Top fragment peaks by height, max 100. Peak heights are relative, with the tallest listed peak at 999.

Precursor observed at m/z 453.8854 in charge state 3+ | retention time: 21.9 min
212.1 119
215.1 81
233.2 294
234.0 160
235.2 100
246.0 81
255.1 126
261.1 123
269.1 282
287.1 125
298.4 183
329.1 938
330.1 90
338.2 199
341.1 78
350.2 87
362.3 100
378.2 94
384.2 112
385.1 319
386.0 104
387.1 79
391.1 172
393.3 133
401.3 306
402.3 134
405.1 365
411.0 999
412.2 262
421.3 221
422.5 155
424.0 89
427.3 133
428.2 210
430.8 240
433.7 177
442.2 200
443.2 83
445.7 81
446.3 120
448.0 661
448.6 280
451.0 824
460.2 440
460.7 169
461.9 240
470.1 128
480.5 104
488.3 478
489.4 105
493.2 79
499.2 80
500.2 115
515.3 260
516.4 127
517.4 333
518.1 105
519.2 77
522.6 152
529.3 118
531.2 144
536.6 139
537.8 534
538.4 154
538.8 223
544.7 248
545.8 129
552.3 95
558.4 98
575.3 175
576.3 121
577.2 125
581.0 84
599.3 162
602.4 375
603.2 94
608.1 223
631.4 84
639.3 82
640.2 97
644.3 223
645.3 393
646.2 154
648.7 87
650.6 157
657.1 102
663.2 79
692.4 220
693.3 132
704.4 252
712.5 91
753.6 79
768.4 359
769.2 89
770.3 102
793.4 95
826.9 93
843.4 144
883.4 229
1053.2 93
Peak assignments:
329.1 → y3
460.2 → y4
575.3 → y5
704.4 → y6
430.8 → y7(2+)
488.3 → y8(2+)
537.8 → y9(2+)
411.0 → y10(3+)
385.1 → b3
500.2 → b4
393.3 → b6(2+)
451.0 → b7(2+)
544.7 → b9(2+)
448.0 → parent-18(3+)
386.0 → b3 M+1
Likeliest peptide: ERVDREDMGPR
Probability: 0.99
Modifications: none
Elemental formula: C53H90N20O20S
Calculated monoisotopic mass: 1358.6361 Da
Precursor mass error: -1.3 ppm
Explained intensity: 33%
Bond coverage: 9 of 10
Stretches of unproven order: P10-R11

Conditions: Taxon: Arabidopsis thaliana. Experimental condition: genotype: DCS6 overexpression (YFP tag); treatment: immunoprecipitation bait DCS6 (YFP tag). Digestion: trypsin. MS/MS on Orbitrap Fusion, fragmentation by HCD. Fragments were measured at unit resolution, so match them within 0.5 m/z.